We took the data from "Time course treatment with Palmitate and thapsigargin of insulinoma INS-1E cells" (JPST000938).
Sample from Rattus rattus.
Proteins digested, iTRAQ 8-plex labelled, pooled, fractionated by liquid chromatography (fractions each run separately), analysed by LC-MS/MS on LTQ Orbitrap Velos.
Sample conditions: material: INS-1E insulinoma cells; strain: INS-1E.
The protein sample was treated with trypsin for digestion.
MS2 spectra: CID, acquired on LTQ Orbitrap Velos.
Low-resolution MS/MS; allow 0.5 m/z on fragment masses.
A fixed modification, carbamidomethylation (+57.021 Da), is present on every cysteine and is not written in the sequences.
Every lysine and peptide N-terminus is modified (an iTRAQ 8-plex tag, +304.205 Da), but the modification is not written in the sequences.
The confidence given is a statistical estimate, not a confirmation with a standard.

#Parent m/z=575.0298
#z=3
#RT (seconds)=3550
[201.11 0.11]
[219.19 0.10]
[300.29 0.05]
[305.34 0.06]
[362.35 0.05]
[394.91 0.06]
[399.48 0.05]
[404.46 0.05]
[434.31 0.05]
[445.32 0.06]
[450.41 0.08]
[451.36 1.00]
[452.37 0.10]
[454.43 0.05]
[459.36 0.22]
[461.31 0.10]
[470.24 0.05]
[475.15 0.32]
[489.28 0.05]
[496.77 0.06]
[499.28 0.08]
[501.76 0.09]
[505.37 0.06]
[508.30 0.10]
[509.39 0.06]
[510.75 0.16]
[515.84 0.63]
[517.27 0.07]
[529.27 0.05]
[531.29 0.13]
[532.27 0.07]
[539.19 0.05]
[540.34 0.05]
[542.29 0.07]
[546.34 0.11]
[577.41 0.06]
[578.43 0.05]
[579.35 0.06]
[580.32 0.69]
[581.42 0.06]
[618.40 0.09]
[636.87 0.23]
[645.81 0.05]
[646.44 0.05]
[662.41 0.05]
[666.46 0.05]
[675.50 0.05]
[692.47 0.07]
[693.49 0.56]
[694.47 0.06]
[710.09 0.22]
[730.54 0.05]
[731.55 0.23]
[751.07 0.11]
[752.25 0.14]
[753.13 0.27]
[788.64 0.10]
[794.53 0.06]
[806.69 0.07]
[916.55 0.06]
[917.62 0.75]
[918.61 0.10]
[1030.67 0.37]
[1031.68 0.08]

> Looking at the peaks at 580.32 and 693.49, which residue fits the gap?
The gap equals 113.17 and corresponds to leucine or isoleucine (L/I), which has a residue mass of 113.08.

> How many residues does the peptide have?
The peptide is 10 residues long.

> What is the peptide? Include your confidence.
SILIGEILEK [99%]

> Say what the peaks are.
451.36: y1, 917.62: b6, 580.32: y2, 515.84: b7++, 693.49: y3, 1030.67: b7, 636.87: b9++, 731.55: b4, 459.36: b6++ or y5-H2O++, 918.61: b6 M+1, 452.37: y1 M+1, 788.64: b5, 618.40: b3, 450.41: b6-H2O++, 1031.68: b7 M+1, 806.69: y4, 505.37: b2, 694.47: y3 M+1, 581.42: y2 M+1, 496.77: y6++, 666.46: y9++, 675.50: y3-H2O, 434.31: y1-NH3

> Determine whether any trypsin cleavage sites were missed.
Missed sites: 0.

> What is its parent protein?
mRNA cap guanine-N(7) methyltransferase (Rnmt, Q5U2U7, Rattus norvegicus), residues 166 to 175.